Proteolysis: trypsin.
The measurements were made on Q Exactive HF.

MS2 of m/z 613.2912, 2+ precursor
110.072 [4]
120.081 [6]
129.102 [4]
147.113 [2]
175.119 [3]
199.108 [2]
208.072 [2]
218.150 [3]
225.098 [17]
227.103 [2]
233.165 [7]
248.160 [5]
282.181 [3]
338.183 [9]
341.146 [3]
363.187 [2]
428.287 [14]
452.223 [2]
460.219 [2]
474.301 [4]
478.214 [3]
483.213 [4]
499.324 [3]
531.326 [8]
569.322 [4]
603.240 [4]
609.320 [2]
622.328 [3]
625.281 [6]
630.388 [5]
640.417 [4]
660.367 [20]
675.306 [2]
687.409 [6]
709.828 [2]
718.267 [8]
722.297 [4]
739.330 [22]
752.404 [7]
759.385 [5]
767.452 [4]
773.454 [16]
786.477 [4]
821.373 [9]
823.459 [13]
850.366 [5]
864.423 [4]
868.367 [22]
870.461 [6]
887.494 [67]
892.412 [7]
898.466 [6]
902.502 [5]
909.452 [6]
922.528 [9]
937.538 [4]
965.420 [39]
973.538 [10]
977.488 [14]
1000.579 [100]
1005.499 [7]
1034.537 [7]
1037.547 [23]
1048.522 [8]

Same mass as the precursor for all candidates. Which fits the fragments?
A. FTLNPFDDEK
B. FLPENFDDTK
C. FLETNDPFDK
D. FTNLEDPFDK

B fits best. b and y ions with a match: 1 for A, 9 for B, 3 for C and 1 for D.

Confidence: 99%
Peak assignments:
  120.08 Imm-F
  129.10 y1-H2O
  147.11 y1
  233.17 a2
  248.16 y2
  341.15 int. PEN
  363.19 y3
  478.21 y4
  483.21 y8(2+)
  603.24 int. PENFD
  625.28 y5
  718.27 int. PENFDD
  722.30 y6-NH3
  739.33 y6
  868.37 y7
  965.42 y8